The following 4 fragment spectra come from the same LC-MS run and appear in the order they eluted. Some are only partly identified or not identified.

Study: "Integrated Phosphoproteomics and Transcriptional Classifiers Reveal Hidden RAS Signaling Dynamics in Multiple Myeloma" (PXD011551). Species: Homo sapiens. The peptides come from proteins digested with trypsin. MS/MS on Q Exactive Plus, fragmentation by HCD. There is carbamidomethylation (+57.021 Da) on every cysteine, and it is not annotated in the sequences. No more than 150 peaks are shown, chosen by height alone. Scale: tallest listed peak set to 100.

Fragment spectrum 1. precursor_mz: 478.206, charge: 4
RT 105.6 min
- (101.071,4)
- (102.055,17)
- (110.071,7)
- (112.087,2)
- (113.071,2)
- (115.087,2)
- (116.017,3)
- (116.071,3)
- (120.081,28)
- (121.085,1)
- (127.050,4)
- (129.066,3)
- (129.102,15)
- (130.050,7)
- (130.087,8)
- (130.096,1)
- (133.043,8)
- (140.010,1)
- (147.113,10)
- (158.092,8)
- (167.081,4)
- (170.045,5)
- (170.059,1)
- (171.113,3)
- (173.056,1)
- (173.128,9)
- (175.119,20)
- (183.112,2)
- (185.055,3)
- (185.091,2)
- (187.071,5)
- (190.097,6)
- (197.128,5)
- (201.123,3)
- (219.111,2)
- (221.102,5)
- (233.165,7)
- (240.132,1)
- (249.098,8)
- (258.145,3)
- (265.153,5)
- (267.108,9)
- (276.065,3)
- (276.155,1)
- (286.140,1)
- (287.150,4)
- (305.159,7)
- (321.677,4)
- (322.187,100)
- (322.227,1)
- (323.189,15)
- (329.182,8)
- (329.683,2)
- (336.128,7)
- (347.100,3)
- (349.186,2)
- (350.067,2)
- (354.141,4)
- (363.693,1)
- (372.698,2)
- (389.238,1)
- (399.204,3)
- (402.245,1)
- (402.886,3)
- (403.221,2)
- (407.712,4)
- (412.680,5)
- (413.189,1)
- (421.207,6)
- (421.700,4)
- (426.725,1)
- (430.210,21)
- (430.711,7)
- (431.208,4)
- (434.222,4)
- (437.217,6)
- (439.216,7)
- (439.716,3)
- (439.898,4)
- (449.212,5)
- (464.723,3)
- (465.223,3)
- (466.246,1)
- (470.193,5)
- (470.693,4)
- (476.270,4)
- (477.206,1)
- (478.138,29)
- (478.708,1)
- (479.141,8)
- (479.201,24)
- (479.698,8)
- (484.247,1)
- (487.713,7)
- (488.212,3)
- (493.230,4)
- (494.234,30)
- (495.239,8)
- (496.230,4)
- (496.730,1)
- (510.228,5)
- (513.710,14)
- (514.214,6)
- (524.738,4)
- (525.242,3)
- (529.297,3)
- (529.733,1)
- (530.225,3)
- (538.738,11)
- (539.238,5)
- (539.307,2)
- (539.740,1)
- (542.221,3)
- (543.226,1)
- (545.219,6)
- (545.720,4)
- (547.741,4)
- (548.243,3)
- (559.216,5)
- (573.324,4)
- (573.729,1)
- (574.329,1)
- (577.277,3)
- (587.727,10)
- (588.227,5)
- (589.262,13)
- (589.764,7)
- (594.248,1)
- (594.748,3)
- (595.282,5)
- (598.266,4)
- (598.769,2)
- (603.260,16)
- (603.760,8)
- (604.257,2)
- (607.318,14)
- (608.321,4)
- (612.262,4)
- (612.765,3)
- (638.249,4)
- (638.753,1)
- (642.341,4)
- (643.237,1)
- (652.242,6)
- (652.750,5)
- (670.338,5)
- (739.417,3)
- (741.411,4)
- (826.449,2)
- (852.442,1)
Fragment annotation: Q immonium 101.071, E immonium 102.055, R-NH3 immonium 112.087, F immonium 120.081, F immonium isotope 121.085, C(cam) immonium 133.043, y_1-NH3+ 158.092, int LG 171.113, int GD 173.056, y_1+ 175.119, int GE 187.071, y_3++ 219.111, b_4-H3PO4++ 265.153, int DC 276.065, int LGD 286.140, b_2-NH3+ 287.150, y_2-NH3+ 305.159, y_2+ 322.187, y_2+ isotope 323.189, b_5-H3PO4++ 329.182, b_5-H3PO4++ isotope 329.683, int CGE 347.100, b_6-H3PO4++ 372.698, b_6-H2O++ 412.680, b_7-H3PO4++ 430.210, b_7-H3PO4++ isotope 430.711, b_7-H3PO4++ 2nd isotope 431.208, y_3+ 437.217, b_7-H2O++ 470.193, b_7-H2O++ isotope 470.693, y_4+ 494.234, y_4+ isotope 495.239, b_8-H3PO4++ 510.228, b_4-H3PO4+ 529.297, b_9-H3PO4++ 538.738, b_9-H3PO4++ isotope 539.238, b_9-H3PO4++ 2nd isotope 539.740, b_8++ 559.216, b_9++ 587.727, b_9++ isotope 588.227, b_10-H3PO4++ 603.260, b_10-H3PO4++ isotope 603.760, b_10-H3PO4++ 2nd isotope 604.257, y_5+ 607.318, y_5+ isotope 608.321, b_10-H2O++ 643.237, b_10++ 652.242
Ranking:
1. FRRS[Phospho]QSDCGELGDFR, good, 95%
Monoisotopic mass: 1908.7938 Da
Protein's organism: Homo sapiens
Order not fixed by the main ion series: F1-C8

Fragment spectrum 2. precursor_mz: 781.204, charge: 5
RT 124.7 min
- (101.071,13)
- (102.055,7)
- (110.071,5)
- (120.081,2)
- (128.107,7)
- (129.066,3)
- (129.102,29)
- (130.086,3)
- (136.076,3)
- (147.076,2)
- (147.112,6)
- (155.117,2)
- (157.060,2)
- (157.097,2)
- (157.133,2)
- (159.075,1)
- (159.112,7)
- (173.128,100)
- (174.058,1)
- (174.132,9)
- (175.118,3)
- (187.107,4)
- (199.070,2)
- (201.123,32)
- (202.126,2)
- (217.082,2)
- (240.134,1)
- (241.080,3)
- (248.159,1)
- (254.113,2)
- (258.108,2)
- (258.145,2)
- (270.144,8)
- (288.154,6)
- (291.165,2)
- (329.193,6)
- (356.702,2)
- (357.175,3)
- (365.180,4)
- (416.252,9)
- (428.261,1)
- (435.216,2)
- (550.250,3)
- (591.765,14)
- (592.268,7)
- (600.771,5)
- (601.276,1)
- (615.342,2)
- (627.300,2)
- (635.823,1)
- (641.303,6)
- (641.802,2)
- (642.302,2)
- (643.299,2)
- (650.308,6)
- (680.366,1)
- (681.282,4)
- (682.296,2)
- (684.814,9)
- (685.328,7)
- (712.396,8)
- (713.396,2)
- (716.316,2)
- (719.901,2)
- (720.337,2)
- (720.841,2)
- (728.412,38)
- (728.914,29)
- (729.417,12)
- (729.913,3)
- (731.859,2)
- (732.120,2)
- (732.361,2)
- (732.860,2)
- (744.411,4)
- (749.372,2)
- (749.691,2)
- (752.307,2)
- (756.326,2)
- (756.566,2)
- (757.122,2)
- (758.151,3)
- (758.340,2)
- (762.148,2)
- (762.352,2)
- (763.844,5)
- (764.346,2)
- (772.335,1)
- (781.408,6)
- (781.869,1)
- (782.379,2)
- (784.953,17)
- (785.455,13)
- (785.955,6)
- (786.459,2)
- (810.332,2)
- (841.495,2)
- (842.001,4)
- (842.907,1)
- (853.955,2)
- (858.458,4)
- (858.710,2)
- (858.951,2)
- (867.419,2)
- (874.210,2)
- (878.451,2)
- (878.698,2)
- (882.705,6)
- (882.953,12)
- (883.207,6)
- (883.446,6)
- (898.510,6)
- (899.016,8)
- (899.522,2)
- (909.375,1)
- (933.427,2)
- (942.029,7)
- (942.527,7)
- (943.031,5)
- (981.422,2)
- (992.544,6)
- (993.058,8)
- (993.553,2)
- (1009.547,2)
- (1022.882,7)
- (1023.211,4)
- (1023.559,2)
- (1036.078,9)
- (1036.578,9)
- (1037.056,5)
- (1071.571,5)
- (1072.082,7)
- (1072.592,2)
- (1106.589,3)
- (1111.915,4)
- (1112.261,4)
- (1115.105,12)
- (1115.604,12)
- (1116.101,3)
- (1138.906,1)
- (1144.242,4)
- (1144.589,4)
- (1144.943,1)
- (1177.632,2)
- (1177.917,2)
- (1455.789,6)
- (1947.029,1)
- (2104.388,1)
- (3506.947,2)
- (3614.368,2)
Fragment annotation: Q immonium 101.071, H immonium 110.071, int AG 129.066, y_1-H2O+ 129.102, y_1-NH3+ 130.086, y_1+ 147.112, int SA 159.075, int VS-CO 159.112, a_2+ 173.128, a_2+ isotope 174.132, int VS 187.107, b_2+ 201.123, b_2+ isotope 202.126, int APA 240.134, y_2+ 248.159, int VSA 258.145, b_3-H2O+ 270.144, b_3+ 288.154, y_8++ 356.702, b_4-H2O+ 357.175, y_4+ 416.252, y_7+ 615.342, y_8+ 712.396, y_8+ isotope 713.396, y_14-NH3++ 719.901, y_14++ 728.412, y_14++ isotope 728.914, y_14++ 2nd isotope 729.417, y_14++ 3rd isotope 729.913, y_15++ 784.953, y_15++ isotope 785.455, y_15++ 2nd isotope 785.955, y_15++ 3rd isotope 786.459, y_16++ 841.495, y_17++ 898.510, y_17++ isotope 899.016, y_17++ 2nd isotope 899.522, y_18++ 942.029, y_18++ isotope 942.527, y_18++ 2nd isotope 943.031, y_19++ 992.544, y_20++ 1036.078, y_20++ isotope 1036.578, y_22-NH3++ 1106.589, y_33+++ 1111.915, y_22++ 1115.105, y_22++ isotope 1115.604, y_22++ 2nd isotope 1116.101, y_34+++ 1144.242
Ranking:
1. TVSSPPTS[Phospho]PRPGSAATVSASTSNIIPPRHQKPAGAPATK, speculative, 35%
2. TVSS[Phospho]PPTSPRPGSAATVSASTSNIIPPRHQKPAGAPATK, speculative, 30%
3. TVSSPPTSPRPGS[Phospho]AATVSASTSNIIPPRHQKPAGAPATK, speculative, 10%
4. TVSSPPT[Phospho]SPRPGSAATVSASTSNIIPPRHQKPAGAPATK, speculative, 5%
Too few site-determining ions to place the modification firmly.
Protein's organism: Homo sapiens

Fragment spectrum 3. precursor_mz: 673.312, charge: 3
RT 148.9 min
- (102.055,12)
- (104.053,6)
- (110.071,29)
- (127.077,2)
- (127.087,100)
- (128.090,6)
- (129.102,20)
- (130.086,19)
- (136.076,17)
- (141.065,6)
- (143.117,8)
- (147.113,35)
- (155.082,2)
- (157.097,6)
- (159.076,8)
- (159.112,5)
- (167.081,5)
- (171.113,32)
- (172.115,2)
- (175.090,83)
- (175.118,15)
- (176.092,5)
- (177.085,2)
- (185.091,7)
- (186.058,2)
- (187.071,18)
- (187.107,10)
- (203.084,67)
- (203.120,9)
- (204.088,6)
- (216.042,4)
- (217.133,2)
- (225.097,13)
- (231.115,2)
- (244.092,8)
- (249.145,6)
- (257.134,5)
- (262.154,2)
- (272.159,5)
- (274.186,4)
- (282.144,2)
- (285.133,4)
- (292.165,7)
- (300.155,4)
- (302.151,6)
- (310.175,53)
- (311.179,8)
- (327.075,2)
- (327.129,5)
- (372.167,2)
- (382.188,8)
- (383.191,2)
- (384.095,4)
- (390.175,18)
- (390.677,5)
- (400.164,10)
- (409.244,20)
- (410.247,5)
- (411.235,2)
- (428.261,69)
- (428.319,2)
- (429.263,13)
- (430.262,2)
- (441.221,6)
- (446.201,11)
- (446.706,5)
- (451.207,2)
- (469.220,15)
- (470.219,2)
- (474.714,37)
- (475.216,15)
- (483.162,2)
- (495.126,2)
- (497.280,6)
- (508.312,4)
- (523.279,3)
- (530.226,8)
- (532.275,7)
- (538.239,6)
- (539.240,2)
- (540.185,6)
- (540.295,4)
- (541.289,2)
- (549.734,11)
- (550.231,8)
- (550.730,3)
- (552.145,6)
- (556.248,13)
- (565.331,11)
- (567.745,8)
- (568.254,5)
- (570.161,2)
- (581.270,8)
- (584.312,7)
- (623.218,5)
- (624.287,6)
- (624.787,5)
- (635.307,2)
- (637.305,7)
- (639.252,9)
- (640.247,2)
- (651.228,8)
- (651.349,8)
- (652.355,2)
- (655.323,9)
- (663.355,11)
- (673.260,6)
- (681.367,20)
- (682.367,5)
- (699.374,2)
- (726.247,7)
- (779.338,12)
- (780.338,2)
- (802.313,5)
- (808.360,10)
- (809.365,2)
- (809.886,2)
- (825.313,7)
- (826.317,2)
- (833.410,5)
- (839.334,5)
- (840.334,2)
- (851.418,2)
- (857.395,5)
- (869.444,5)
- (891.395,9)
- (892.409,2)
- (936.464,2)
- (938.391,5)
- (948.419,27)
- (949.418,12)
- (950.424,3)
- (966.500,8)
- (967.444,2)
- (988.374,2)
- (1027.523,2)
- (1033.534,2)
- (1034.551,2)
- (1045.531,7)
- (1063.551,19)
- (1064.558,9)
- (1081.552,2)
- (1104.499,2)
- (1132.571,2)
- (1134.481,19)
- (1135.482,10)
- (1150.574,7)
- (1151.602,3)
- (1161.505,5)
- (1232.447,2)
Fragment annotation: M immonium 104.053, H immonium 110.071, a_2+ 175.090, y_1+ 175.118, a_2+ isotope 176.092, b_2+ 203.084, b_2+ isotope 204.088, y_5-H3PO4++ 249.145, y_2+ 274.186, int SPP 282.144, b_3+ 302.151, int FHS 372.167, int PFH 382.188, int PPST 383.191, y_7++ 390.175, y_7++ isotope 390.677, y_4-H2O+ 410.247, y_4-NH3+ 411.235, y_4+ 428.261, y_4+ isotope 429.263, y_4+ 2nd isotope 430.262, int SPFH 469.220, int SPFH isotope 470.219, y_5-H3PO4+ 497.280, y_11-H3PO4++ 532.275, y_11++ 581.270, y_6-H3PO4+ 584.312, y_7-H3PO4+ 681.367, y_7-H3PO4+ isotope 682.367, y_7+ 779.338, y_7+ isotope 780.338, b_8+ 857.395, y_9-H3PO4+ 869.444, y_10-H3PO4+ 966.500, y_11-H3PO4+ 1063.551, y_11-H3PO4+ isotope 1064.558, y_12-H3PO4+ 1150.574
Ranking:
1. AMVSPFHSPPSTPSS[Phospho]PGVR, good, 95%
Monoisotopic mass: 2016.9129 Da
Protein's organism: Homo sapiens
Order not fixed by the main ion series: A1-M2, S4-S8, P9-T12, P13-S15, P16-G17

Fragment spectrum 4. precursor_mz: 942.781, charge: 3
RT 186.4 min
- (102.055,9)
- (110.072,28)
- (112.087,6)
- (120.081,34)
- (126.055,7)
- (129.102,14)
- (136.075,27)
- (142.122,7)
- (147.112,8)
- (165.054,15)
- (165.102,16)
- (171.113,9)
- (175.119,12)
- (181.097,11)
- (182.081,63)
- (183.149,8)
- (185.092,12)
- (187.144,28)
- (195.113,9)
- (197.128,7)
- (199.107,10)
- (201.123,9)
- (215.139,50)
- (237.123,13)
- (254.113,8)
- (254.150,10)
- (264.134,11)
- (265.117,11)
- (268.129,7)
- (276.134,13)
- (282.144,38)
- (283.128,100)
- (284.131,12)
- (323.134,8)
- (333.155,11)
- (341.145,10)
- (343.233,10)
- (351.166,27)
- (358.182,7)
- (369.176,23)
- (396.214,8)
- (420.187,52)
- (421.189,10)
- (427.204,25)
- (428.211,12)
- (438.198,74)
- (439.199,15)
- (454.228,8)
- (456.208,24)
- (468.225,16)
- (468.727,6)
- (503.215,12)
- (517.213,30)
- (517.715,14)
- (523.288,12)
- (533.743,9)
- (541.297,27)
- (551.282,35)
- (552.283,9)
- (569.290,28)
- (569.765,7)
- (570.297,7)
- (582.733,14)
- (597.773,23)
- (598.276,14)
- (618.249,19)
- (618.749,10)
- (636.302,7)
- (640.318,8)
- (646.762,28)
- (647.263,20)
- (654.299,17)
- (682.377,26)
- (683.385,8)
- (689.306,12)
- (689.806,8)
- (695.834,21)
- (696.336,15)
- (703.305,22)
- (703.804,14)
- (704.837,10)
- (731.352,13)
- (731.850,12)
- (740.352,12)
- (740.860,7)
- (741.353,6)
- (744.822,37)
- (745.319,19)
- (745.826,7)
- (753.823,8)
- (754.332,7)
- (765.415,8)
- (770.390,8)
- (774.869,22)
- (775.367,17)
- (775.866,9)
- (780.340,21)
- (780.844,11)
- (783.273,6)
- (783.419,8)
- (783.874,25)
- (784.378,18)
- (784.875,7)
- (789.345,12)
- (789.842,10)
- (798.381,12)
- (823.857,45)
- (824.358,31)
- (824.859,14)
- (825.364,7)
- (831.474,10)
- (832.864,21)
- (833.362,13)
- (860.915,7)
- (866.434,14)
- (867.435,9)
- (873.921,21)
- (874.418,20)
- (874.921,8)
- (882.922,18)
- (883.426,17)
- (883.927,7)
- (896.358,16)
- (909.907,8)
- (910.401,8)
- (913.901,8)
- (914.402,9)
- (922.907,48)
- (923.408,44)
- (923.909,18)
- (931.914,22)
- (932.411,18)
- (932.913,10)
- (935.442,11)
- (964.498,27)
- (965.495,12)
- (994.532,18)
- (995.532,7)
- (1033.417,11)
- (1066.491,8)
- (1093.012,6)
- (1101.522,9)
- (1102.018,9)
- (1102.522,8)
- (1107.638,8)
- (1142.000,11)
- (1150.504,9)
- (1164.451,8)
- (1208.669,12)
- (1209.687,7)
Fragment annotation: H immonium 110.072, R-NH3 immonium 112.087, Y immonium 136.075, int GL 171.113, int PT-H2O 181.097, y_1+ 182.081, int SP 185.092, int LT-CO 187.144, int PP 195.113, int LT-H2O 197.128, int PT 199.107, int SI 201.123, int LT 215.139, int PPS-H2O 264.134, y_2-H2O+ 265.117, int PPS 282.144, y_2+ 283.128, y_2+ isotope 284.131, b_3+ 358.182, int PPSS 369.176, y_3+ 396.214, b_4-H3PO4+ 427.204, b_4-H3PO4+ isotope 428.211, int PPSSS 456.208, b_9-H3PO4++ 468.225, b_9-H3PO4++ isotope 468.727, b_9++ 517.213, b_9++ isotope 517.715, b_10-H3PO4++ 533.743, int PPSSSI 569.290, int PPSSSI isotope 570.297, b_10++ 582.733, b_12-H3PO4++ 597.773, b_12-H3PO4++ isotope 598.276, b_11++ 618.249, b_11++ isotope 618.749, b_12++ 646.762, b_12++ isotope 647.263, b_13++ 703.305, b_13++ isotope 703.804, b_14-H3PO4++ 704.837, b_15-H3PO4++ 740.352, b_14-H2O++ 744.822, b_14-H2O++ isotope 745.319, b_14-H2O++ 2nd isotope 745.826, b_14++ 753.823, y_7+ 770.390, b_15-H2O++ 780.340, b_15-H2O++ isotope 780.844, b_7+ 783.273, b_16-H3PO4++ 783.874, b_16-H3PO4++ isotope 784.378, b_16-H3PO4++ 2nd isotope 784.875, b_15++ 789.345, b_15++ isotope 789.842, b_8-H3PO4+ 798.381, b_16-H2O++ 823.857, b_16-H2O++ isotope 824.358, b_16-H2O++ 2nd isotope 824.859, b_16-H2O++ 3rd isotope 825.364, b_16++ 832.864, b_16++ isotope 833.362, b_18-H3PO4++ 882.922, b_18-H3PO4++ isotope 883.426, b_18-H3PO4++ 2nd isotope 883.927, b_8+ 896.358, b_18-H2O++ 922.907, b_18-H2O++ isotope 923.408, b_18-H2O++ 2nd isotope 923.909, b_18++ 931.914, b_18++ isotope 932.411, b_18++ 2nd isotope 932.913, b_9-H3PO4+ 935.442, y_9+ 964.498, y_9+ isotope 965.495, b_9+ 1033.417, b_10-H3PO4+ 1066.491, b_23-H2O++ 1150.504, b_10+ 1164.451
Ranking:
1. RSNS[Phospho]SGNLHMAGLTASPTPPSSSIITY, fair, 65%
2. RSNSS[Phospho]GNLHMAGLTASPTPPSSSIITY, speculative, 25%
3. RS[Phospho]NSSGNLHMAGLTASPTPPSSSIITY, speculative, 5%
Too few site-determining ions to place the modification firmly.
Protein's organism: Homo sapiens